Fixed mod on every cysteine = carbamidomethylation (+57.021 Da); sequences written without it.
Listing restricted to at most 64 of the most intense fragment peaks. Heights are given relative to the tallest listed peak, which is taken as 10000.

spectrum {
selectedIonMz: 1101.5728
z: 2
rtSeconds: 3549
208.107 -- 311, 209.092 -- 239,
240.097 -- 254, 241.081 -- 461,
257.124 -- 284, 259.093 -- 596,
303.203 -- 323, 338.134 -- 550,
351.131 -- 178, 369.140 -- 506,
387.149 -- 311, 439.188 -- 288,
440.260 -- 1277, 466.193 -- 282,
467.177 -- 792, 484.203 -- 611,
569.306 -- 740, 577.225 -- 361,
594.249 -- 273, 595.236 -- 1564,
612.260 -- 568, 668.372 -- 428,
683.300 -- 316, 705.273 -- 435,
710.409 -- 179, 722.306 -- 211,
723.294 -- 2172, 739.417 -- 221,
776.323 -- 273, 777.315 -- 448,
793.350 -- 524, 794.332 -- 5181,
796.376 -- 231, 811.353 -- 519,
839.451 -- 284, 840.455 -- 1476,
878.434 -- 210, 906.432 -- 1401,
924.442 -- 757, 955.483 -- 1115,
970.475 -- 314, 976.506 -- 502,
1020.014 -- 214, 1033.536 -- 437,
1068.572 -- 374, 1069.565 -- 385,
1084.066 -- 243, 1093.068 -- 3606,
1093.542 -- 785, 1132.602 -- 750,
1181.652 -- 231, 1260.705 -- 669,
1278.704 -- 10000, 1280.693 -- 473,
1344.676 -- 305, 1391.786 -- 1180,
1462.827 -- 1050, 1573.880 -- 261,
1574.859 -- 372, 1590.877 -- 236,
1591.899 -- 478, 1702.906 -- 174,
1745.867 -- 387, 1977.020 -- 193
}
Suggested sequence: QPEEQQAIPLIDTAVEHGVK (confident)
Mods: none
Elemental formula: C96H156N26O33
Calculated monoisotopic mass: 2201.1328 Da
Precursor error: -0.8 ppm
Explained intensity: 82%
Protein: NmrA-like domain-containing protein (SMACR_05656, A0A8S8ZG92)
Position in protein: 93-112
Organism: Sordaria macrospora
Order not fixed by the main ion series: Q1-P2, T13-A14, G18-K20
Peaks accounted for: b2-H2O (208.11) | b2-NH3 (209.09) | int. EE-H2O (241.08) | int. QQ (257.12) | int. EE (259.09) | y3 (303.20) | b3-NH3 (338.13) | int. EEQ-H2O (369.14) | int. EEQ (387.15) | y4 (440.26) | b4-H2O (466.19) | b4-NH3 (467.18) | b4 (484.20) | y5 (569.31) | b5-H2O (594.25) | b5-NH3 (595.24) | b5 (612.26) | y6 (668.37) | int. PEEQQA (683.30) | b6-H2O (722.31) | b6-NH3 (723.29) | b7-H2O (793.35) | b7-NH3 (794.33) | b7 (811.35) | y8 (840.46) | b8-H2O (906.43) | b8 (924.44) | y9 (955.48) | b18-NH3^2 (970.48) | b19-NH3^2 (1020.01) | y10 (1068.57) | parent-NH3^2 (1093.07) | y11 (1181.65) | y12 (1278.70) | b12-H2O (1344.68) | y13 (1391.79) | y14 (1462.83) | y15 (1590.88) | b16-NH3 (1745.87) | y18 (1977.02)

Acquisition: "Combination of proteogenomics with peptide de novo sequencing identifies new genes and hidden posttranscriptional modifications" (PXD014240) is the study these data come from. Source species: Sordaria macrospora. Proteins were subjected to digestion with trypsin.